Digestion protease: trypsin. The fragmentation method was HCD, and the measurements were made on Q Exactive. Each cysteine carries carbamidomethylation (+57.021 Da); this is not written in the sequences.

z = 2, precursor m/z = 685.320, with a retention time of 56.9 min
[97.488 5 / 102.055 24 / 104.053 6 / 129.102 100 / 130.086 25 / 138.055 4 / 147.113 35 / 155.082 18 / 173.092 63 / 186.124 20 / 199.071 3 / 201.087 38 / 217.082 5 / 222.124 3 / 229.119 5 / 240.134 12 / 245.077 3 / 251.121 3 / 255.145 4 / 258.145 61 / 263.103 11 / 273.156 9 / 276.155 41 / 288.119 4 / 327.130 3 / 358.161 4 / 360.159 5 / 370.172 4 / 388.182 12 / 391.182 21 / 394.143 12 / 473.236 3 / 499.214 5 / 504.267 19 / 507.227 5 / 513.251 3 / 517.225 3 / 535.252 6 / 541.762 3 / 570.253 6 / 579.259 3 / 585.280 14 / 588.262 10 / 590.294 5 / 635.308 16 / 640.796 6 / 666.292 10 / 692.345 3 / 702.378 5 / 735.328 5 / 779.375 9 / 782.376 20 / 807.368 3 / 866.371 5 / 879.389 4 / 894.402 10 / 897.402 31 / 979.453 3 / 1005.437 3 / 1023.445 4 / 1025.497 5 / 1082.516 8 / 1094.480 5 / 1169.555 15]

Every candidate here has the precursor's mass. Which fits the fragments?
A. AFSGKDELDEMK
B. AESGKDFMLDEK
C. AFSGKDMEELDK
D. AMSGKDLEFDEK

Answer: B

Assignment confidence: 0.99
Peak identities: 102.055 -> immonium E | 104.053 -> immonium M | 129.102 -> y1-H2O | 130.086 -> y1-NH3 | 147.113 -> y1 | 173.092 -> a2 | 186.124 -> int. GK | 199.071 -> int. ES-H2O | 201.087 -> b2 | 217.082 -> int. ES | 229.119 -> int. LD | 245.077 -> int. DE | 255.145 -> int. SGK-H2O | 258.145 -> y2-H2O | 263.103 -> int. DF | 273.156 -> int. SGK | 276.155 -> y2 | 288.119 -> b3 | 327.130 -> b4-H2O | 358.161 -> int. LDE | 360.159 -> int. MLD | 388.182 -> int. SGKD | 391.182 -> y3 | 394.143 -> int. DFM | 473.236 -> b5 | 504.267 -> y4 | 507.227 -> int. DFML | 513.251 -> y8 2+ | 541.762 -> y9 2+ | 570.253 -> b6-H2O | 585.280 -> y10 2+ | 588.262 -> b6 | 635.308 -> y5 | 640.796 -> y11-H2O 2+ | 735.328 -> b7 | 782.376 -> y6 | 866.371 -> b8 | 879.389 -> y7-H2O | 897.402 -> y7 | 979.453 -> b9 | 1025.497 -> y8 | 1082.516 -> y9 | 1094.480 -> b10 | 1169.555 -> y10